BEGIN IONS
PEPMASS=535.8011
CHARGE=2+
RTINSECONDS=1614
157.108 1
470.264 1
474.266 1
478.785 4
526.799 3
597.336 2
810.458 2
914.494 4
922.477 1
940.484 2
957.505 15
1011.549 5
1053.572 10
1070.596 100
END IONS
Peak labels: 474.266 (y(4)); 914.494 (y(8)); 597.336 (b(5)); 810.458 (b(7) +GR); 922.477 (b(8)-NH3); 526.799 (p-H2O++); 1070.596 (p)
Best match: RPTLEGREL - fairly confident
Modified residues: none
Molecular formula: C45H79N15O15
Monoisotopic mass: 1069.5880 Da
Mass error: -0.3 ppm
Matched intensity: 75%
Cleavages seen: 3 of 8
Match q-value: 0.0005
Observed mass: 1069.588 Da
Stretches of unproven order: P2-E5, G6-R7, E8-L9

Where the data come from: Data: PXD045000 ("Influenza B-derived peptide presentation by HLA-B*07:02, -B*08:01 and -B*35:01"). This sample is of Homo sapiens origin. Recorded for this sample: strain: C1R.B*07:02; material: B-lymphoblastoid cells; genotype: transfected with HLA-B*07:02; treatment: uninfected; extract: HLA class I peptides immunopurified with W6/32 antibody; fraction: pool 3. Measurement was carried out with no protease digestion. Acquisition was done on Q Exactive.